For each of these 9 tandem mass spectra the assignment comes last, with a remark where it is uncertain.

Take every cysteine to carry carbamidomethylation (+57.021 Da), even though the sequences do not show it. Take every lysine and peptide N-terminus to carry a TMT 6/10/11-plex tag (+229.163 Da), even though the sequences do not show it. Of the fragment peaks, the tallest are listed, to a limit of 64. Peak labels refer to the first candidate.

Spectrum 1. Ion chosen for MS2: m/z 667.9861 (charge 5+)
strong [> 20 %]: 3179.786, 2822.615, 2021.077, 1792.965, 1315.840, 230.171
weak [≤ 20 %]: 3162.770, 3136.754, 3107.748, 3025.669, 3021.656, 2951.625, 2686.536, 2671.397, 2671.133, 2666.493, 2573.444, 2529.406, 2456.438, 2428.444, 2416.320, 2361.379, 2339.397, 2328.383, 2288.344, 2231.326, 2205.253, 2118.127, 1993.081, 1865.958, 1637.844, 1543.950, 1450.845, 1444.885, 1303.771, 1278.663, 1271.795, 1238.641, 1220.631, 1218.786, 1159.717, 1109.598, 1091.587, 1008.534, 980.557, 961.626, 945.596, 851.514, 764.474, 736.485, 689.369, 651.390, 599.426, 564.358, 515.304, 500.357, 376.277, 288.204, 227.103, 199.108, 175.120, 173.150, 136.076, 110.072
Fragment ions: 1315.840: y8+, 1792.965: b12+, 230.171: intact tag, 2021.077: b14+, 515.304: b3+, 2328.383: y15+, 136.076: immonium Y, 1993.081: a14+, 376.277: y1+, 1543.950: y10+, 1008.534: b7+, 1218.786: y7+, 651.390: y4+, 689.369: b5+, 764.474: y5+, 2231.326: y14+, 2118.127: b15+, 564.358: y3+, 1444.885: y9+
Top candidate: GIDSSYRPSQKDVEPPKISSTK
How sure: 0.99
Could also be: none
Intensity explained: 36%; Neutral mass: 3334.894 Da

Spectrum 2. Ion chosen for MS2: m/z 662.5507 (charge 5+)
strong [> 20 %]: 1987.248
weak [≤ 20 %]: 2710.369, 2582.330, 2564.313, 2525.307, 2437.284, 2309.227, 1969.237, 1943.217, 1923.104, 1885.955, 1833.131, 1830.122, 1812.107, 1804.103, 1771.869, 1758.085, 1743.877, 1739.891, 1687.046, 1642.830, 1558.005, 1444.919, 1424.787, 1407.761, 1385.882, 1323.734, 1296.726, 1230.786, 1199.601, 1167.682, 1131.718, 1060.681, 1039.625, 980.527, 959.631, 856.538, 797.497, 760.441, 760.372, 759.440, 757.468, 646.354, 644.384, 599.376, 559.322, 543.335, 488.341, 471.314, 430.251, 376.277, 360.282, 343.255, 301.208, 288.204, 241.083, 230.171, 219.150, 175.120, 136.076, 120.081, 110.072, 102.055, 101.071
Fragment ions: 230.171: intact tag, 471.314: b2+, 175.120: y1+, 1296.726: y8+, 343.255: b1+, 599.376: b3+, 1771.869: b13+, 102.055: immonium E, 2564.313: y19-NH3+, 1167.682: y7+, 110.072: immonium H, 2437.284: y17+, 101.071: immonium Q, 2710.369: y20+, 1039.625: y6+, 1424.787: y9+, 1407.761: y9-NH3+, 1743.877: a13+, 797.497: y4+, 1642.830: b12+
Top candidate: LQQEGSENERIEELQEQLEQKHR
How sure: 0.99
Could also be: none
Intensity explained: 22%; Neutral mass: 3307.717 Da

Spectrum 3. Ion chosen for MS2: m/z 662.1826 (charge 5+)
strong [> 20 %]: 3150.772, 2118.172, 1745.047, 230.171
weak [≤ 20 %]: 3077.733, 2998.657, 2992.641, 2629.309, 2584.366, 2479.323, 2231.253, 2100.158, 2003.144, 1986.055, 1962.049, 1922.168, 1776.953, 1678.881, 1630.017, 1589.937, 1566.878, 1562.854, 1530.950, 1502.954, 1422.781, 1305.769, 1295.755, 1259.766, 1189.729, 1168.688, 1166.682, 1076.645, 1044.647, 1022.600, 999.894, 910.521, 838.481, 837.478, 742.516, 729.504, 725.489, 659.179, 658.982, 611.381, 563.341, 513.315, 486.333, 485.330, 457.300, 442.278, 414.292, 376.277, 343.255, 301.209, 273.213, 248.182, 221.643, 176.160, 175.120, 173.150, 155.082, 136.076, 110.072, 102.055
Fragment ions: none
Top candidate: unidentified
Neutral mass: 3305.877 Da

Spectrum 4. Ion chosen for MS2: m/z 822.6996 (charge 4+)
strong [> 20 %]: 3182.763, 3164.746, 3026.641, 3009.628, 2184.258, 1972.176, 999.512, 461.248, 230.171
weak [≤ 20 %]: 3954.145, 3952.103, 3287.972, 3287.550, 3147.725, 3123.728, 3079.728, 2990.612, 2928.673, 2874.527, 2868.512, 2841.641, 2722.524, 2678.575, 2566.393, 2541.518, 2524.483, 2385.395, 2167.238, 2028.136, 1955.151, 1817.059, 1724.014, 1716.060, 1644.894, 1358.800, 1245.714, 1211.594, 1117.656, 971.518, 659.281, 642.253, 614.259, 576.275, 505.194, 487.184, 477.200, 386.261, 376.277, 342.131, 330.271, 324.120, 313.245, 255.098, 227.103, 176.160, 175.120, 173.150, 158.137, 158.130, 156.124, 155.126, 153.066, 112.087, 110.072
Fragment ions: none
Top candidate: unassigned
Neutral mass: 3286.769 Da

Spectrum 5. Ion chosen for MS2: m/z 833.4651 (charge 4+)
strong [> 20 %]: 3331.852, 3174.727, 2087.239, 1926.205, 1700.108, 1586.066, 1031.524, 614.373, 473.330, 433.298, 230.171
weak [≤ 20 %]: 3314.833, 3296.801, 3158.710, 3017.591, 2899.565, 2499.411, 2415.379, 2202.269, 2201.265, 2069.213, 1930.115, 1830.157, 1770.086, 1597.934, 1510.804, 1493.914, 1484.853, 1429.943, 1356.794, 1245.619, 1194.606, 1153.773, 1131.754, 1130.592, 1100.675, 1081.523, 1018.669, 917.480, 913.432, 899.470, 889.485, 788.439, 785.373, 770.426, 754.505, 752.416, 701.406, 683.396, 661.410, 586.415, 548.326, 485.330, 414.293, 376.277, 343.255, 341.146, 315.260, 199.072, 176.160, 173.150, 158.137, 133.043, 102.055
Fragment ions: 230.171: intact tag, 1926.205: y11+, 1586.066: y8+, 433.298: y2+, 614.373: b4+, 1700.108: y9+, 1031.524: b8+, 917.480: b7+, 1245.619: b10+, 343.255: b1+, 701.406: b5+, 414.293: b2+, 485.330: b3+, 770.426: b6-H2O+, 788.439: b6+, 315.260: a1+, 133.043: immonium C(cam), 102.055: immonium E, 376.277: y1+, 1018.669: y5+, 1130.592: b9+, 899.470: b7-H2O+, 2069.213: y12-NH3+, 661.410: y4+, 2201.265: y13+, 683.396: b5-H2O+, 341.146: internal PEN, 2899.565: y20-H2O+, 548.326: y3+, 1153.773: internal PKIKLD, 889.485: a7+, 1131.754: y6+
Top candidate: IAAESSENVDCPENPKIKLDGK
How sure: 0.99
Could also be: none
Intensity explained: 55%; Neutral mass: 3329.831 Da

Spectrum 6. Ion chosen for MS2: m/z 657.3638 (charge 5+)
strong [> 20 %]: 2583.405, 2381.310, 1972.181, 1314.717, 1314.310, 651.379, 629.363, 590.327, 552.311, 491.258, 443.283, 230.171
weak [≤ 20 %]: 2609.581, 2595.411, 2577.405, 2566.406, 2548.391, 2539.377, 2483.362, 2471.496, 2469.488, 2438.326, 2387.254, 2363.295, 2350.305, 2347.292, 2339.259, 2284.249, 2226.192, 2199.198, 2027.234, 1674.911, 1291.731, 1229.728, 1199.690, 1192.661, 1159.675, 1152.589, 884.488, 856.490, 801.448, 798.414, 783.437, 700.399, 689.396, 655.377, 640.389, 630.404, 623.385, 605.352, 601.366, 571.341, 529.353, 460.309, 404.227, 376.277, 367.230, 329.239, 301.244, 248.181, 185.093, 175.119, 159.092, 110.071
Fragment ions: 2381.310: y18+, 230.171: intact tag, 629.363: b3+, 443.283: b2+, 2583.405: y20+, 491.258: y4+, 590.327: y5+, 700.399: b4+, 601.366: a3+, 329.239: b1+, 159.092: immonium W, 175.119: y1+, 2284.249: y17+, 2363.295: y18-H2O+, 884.488: b6-H2O+, 801.448: b5+, 185.093: internal PS, 1152.589: y11+, 301.244: a1+, 689.396: y6+, 783.437: b5-H2O+, 404.227: y3+
Top candidate: VNWATTPSSQKKDTSSSTVVSTQR
How sure: 0.99
Could also be: none
Intensity explained: 45%; Neutral mass: 3281.783 Da

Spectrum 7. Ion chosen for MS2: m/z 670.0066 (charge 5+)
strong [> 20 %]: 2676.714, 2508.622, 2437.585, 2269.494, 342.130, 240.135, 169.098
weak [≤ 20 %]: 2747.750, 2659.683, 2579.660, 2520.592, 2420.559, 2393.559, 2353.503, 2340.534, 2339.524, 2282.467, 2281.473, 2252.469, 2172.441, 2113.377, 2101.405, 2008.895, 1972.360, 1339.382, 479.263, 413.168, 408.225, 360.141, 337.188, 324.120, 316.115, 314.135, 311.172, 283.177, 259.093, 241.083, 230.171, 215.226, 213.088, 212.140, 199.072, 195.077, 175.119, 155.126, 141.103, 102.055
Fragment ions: none
Top candidate: unassigned
Neutral mass: 3344.997 Da

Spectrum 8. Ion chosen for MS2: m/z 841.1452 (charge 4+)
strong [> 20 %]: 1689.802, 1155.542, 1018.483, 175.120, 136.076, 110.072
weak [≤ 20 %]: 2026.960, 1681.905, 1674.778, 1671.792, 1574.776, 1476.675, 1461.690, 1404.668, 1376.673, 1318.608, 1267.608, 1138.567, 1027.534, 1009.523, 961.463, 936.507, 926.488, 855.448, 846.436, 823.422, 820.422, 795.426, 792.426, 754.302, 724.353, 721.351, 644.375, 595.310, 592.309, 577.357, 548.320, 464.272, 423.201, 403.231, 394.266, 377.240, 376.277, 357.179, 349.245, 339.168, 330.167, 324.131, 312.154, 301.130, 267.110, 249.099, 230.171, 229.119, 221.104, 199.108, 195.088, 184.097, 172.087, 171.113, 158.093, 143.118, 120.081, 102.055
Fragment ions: none
Top candidate: no confident match
Neutral mass: 3360.552 Da

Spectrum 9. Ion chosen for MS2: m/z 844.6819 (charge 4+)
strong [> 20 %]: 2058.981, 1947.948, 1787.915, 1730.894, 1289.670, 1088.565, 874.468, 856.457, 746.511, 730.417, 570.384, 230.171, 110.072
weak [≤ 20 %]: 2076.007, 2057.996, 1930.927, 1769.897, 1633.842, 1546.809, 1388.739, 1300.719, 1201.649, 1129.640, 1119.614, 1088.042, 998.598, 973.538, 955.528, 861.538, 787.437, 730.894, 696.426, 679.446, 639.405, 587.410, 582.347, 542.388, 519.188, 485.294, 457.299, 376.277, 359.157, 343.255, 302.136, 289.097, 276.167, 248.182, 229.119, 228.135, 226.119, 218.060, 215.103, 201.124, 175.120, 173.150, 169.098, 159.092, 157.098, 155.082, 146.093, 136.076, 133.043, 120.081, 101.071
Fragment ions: 1088.565: b8+, 1787.915: y14+, 230.171: intact tag, 1730.894: y13+, 1947.948: y15+, 570.384: b3+, 2058.981: y16-NH3+, 730.417: b4+, 874.468: b6+, 1289.670: y8+, 856.457: b6-H2O+, 110.072: immonium H, 746.511: y4+, 1388.739: y9+, 457.299: b2+, 1201.649: b9+, 787.437: b5+, 1546.809: y11+, 175.120: y1+, 998.598: y6+, 133.043: immonium C(cam), 1633.842: y12+, 2076.007: y16+, 359.157: internal GSVD, 201.124: internal DI-CO, 973.538: b7+, 228.135: internal NI, 955.528: b7-H2O+, 1129.640: y7+, 343.255: b1+, 1930.927: y15-NH3+, 101.071: immonium Q, 1300.719: b10+, 861.538: y5+, 2057.996: y16-H2O+, 542.388: a3+, 215.103: internal VD, 289.097: internal QC, 218.060: internal CG, 155.082: internal GP, 1769.897: y14-H2O+, 302.136: internal SVD, 229.119: internal DI, 276.167: y2+, 1088.042: y17++
Top candidate: INICGSVDIVQCGPSSAVCMHDLKTR
How sure: 0.99
Could also be: none
Intensity explained: 86%; Neutral mass: 3374.698 Da

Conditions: The material is from Homo sapiens. The proteins were cleaved with trypsin. What were the spectra measured on? Q Exactive HF-X. The peak lists were processed by MaxQuant, which moves fragments of known charge to their 1+ m/z.